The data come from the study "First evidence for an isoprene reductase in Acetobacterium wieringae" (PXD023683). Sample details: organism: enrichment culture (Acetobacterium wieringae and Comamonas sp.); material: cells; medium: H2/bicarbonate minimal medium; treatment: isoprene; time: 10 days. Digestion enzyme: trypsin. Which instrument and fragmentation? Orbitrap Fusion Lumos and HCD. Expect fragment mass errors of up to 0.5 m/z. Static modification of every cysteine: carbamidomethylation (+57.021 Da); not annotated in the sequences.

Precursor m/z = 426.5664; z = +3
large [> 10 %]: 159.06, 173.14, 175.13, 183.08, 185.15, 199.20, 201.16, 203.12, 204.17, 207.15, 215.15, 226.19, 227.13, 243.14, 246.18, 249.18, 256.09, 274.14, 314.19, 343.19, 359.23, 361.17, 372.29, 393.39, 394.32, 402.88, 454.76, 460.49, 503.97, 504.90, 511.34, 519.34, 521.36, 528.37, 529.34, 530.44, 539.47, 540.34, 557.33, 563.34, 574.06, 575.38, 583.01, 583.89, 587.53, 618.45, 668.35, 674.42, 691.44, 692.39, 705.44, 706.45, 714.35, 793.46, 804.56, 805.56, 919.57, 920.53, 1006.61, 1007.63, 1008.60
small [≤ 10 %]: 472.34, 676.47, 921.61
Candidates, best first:
#1 LSASDLYRPQK (confidence 0.99)
Mods: none
Elemental formula: C56H92N16O18
Calculated mass: 1276.6776 Da
Precursor mass error: -0.1 ppm
Intensity explained: 61%
Cleavages seen: 8 of 10
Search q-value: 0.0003
Annotated peaks:
173.14 a2+
201.16 b2+
359.23 b4+
372.29 y3+
402.88 y6++
460.49 y7++
503.97 y8++
511.34 y4-NH3+
528.37 y4+
529.34 y4+ iso1
539.47 y9++
557.33 b10-H2O++
583.01 y10++
674.42 y5-NH3+
691.44 y5+
692.39 y5+ iso1
804.56 y6+
805.56 y6+ iso1
919.57 y7+
920.53 y7+ iso1
1006.61 y8+
1007.63 y8+ iso1